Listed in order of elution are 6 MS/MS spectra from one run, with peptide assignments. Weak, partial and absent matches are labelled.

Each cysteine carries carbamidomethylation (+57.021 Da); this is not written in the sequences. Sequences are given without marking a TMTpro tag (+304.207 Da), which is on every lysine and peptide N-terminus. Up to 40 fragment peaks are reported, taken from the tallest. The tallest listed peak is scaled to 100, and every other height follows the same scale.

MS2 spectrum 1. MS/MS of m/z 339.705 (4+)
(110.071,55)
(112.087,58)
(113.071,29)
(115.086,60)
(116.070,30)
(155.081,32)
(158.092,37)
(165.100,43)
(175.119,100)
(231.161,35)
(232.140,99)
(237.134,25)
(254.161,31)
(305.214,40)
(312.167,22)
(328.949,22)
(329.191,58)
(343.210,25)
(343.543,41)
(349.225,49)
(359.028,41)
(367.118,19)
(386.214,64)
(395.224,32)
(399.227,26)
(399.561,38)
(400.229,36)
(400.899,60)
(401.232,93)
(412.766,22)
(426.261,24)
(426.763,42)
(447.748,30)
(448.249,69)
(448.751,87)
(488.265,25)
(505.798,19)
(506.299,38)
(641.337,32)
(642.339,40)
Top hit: RPRPGTGPGR as its M+1 isotope [99%]
Modified residues: only the fixed ones
Formula: C51[13C]7H100N20[15N]2O15
Bond coverage: 6 of 9
From protein: Prolargin (PRELP, P51888)
Measured neutral mass: 1354.791 Da (M+1 peak)
Fragment matches:
112.087: immonium R-NH3
158.092: y1-NH3
165.100: y3++
175.119: y1
231.161: b1++
232.140: y2
305.214: tag ion
312.167: y3-NH3
329.191: y3
349.225: b3-NH3++
386.214: y4
426.261: b5-NH3++
426.763: b5-NH3++ isotope
447.748: y9++
448.249: y9++ isotope
641.337: y7
642.339: y7 isotope

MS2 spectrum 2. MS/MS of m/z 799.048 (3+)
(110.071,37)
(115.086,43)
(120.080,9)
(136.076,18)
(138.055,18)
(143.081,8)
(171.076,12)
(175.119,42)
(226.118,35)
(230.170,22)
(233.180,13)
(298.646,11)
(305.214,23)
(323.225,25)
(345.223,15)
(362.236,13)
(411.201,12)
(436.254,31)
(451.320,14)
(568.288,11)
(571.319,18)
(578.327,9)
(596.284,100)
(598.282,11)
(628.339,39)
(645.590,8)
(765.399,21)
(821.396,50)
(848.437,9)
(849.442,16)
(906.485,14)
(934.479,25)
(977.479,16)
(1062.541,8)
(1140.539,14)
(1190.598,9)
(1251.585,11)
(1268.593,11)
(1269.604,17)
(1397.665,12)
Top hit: MCPQLQQYEM[Oxidation]HGPEGLR as its M+1 isotope [99%]
Modified residues: oxidation on M10
Formula: C95[13C]7H161N27[15N]2O31S3
Bond coverage: 11 of 16
From protein: Alpha-2-macroglobulin (A2M, P01023)
Measured neutral mass: 2394.122 Da (M+1 peak)
Fragment matches:
110.071: immonium H
136.076: immonium Y
175.119: y1
226.118: int PQ
305.214: tag ion
345.223: y3
436.254: b1
568.288: a2
571.319: y5
596.284: b2
628.339: y6
765.399: y7
821.396: b4
848.437: y8-CH4SO
849.442: y8-CH4SO isotope
906.485: a5
934.479: b5
977.479: y9-CH4SO
1062.541: b6
1140.539: y10-CH4SO
1190.598: b7
1268.593: y11-CH4SO
1269.604: y11-CH4SO isotope

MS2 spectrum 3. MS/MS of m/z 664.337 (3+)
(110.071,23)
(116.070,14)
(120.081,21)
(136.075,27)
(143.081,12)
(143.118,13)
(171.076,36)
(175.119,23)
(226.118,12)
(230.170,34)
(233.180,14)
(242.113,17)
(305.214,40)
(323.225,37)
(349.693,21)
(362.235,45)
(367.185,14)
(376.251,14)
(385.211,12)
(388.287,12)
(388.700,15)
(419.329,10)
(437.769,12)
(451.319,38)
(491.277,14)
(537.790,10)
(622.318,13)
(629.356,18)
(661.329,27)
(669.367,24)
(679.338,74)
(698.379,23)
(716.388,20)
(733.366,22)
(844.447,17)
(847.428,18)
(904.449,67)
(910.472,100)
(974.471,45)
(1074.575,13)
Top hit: GEMGPAGIP[Oxidation]GAP[Oxidation]GLM[Oxidation]GAR [70%]
Measured neutral mass: 1989.989 Da
Fragment matches:
175.119: y1
226.118: int GPA
242.113: int P[Oxidation]GA
305.214: tag ion
362.235: b1
367.185: y7++
491.277: b2
622.318: b3
661.329: b4-H2O
669.367: y7-CH4SO
679.338: b4
733.366: y7
847.428: b6
904.449: b7
910.472: y10-CH4SO
974.471: y10

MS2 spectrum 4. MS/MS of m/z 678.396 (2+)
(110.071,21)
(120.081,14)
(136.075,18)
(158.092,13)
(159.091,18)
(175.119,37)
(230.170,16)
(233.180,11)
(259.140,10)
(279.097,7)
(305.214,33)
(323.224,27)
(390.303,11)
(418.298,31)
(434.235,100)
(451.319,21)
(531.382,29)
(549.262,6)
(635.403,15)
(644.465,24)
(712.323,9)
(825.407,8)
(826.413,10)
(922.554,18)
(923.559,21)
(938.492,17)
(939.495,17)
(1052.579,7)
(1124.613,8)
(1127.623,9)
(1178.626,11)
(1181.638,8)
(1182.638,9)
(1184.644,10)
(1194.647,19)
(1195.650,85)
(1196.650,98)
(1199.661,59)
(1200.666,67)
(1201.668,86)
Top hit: not identified
Measured neutral mass: 1354.777 Da

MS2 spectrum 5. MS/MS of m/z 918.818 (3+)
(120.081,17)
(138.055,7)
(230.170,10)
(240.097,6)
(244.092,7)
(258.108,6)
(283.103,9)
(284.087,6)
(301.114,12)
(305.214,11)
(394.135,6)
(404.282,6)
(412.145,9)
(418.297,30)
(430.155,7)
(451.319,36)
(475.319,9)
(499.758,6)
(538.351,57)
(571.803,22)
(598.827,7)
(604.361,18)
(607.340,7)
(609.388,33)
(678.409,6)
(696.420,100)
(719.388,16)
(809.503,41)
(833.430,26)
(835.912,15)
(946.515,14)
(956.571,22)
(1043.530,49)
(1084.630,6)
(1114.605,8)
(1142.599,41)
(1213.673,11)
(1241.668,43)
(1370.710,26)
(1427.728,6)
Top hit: LGEDNIN[Ammonia-loss]VVEGNEQFISASK [75%]
Measured neutral mass: 2753.432 Da
Fragment matches:
120.081: immonium F
240.097: int EQ-H2O
244.092: int NE
258.108: int EQ
283.103: int EGN-H2O
301.114: int EGN
305.214: tag ion
418.297: b1
430.155: int EGNE
451.319: y1
475.319: b2
538.351: y2
598.827: y8-NH3++
604.361: b3
607.340: y8++
609.388: y3
678.409: y4-H2O
696.420: y4
719.388: b4
809.503: y5
833.430: b5
946.515: b6
956.571: y6
1043.530: b7
1084.630: y7
1114.605: a8
1142.599: b8
1213.673: y8
1241.668: b9
1370.710: b10
1427.728: b11

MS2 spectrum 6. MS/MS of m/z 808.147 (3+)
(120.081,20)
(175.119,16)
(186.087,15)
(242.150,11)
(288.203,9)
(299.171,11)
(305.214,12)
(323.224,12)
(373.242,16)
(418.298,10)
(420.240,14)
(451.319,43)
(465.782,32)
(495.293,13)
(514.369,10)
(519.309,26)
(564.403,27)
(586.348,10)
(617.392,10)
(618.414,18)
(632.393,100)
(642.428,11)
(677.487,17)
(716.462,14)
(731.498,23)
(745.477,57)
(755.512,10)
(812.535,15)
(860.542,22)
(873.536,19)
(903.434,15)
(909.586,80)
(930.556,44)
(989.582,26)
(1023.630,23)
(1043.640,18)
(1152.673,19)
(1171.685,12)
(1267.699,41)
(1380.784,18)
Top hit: LSLLEELSLAEN[Deamidated]QLLK [55%]; alternatively LSLLEELSLAENQ[Deamidated]LLK [40%]
These differ only in where the modification sits.
From protein: Mimecan (OGN, P20774)
Measured neutral mass: 2421.419 Da
Fragment matches (first sequence):
305.214: tag ion
418.298: b1
451.319: y1
564.403: y2
618.414: b3
677.487: y3
731.498: b4
860.542: b5
989.582: b6
1171.685: b8-H2O

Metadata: The sample analysed here came from Homo sapiens. Protease for the digest: trypsin. Instrument: Orbitrap Exploris 480, HCD.